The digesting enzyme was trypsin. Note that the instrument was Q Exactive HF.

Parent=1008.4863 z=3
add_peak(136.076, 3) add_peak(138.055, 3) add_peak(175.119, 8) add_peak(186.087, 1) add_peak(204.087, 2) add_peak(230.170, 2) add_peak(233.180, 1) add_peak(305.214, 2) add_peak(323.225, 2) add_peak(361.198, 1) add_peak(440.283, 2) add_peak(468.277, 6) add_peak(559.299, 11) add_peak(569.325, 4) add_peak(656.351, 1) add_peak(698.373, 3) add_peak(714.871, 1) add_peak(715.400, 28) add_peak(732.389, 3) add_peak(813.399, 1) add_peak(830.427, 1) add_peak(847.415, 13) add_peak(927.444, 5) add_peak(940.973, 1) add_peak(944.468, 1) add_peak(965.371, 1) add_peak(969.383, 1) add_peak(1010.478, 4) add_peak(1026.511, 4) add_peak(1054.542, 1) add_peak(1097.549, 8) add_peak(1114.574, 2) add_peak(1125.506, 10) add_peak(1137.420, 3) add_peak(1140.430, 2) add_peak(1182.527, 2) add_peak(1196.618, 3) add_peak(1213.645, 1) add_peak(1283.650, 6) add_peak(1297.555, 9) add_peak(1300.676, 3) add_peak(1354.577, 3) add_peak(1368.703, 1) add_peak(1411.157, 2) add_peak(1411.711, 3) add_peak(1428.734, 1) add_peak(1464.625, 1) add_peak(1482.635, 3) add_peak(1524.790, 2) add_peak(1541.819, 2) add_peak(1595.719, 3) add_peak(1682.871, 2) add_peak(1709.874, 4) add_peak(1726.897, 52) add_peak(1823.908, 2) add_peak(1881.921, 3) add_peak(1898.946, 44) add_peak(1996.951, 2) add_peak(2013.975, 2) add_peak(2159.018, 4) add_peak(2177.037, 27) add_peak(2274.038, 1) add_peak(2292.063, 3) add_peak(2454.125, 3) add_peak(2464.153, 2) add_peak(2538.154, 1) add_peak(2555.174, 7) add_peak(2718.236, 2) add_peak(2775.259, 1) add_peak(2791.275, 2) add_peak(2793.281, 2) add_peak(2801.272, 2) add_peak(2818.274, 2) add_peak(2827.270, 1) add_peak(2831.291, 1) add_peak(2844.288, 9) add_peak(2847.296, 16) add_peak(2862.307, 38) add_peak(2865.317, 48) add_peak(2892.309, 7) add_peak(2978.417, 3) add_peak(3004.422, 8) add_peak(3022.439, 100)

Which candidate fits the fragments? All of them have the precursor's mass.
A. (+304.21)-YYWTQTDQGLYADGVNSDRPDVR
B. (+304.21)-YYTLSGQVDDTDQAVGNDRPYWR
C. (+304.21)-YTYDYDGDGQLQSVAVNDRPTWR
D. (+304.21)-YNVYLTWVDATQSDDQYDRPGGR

C fits best. b and y ions matched in the spectrum: 4 for A, 5 for B, 28 for C and 2 for D.

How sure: confident
Annotation: 175.119 y1; 361.198 y2; 559.299 y4; 715.400 y5; 830.427 y6; 944.468 y7; 1114.574 y9; 1213.645 y10; 1300.676 y11; 1428.734 y12; 714.871 y12++; 1541.819 y13; 1726.897 y15; 1898.946 y17; 2013.975 y18; 2177.037 y19; 2292.063 y20; 468.277 b1; 569.325 b2; 732.389 b3; 847.415 b4; 1010.478 b5; 1125.506 b6; 1182.527 b7; 1297.555 b8; 1354.577 b9; 1482.635 b10; 1595.719 b11; 698.373 y5-NH3; 813.399 y6-NH3; 927.444 y7-NH3; 1026.511 y8-NH3; 1097.549 y9-NH3; 1196.618 y10-NH3; 1283.650 y11-NH3; 1411.711 y12-NH3; 1524.790 y13-NH3; 1709.874 y15-NH3; 1823.908 y16-H2O; 1881.921 y17-NH3; 940.973 y17-H2O++; 1996.951 y18-NH3; 2159.018 y19-H2O; 2274.038 y20-H2O; 2538.154 y22-H2O; 1464.625 b10-H2O; 440.283 a1; 186.087 internal GQ; 136.076 Y immonium; 305.214 intact tag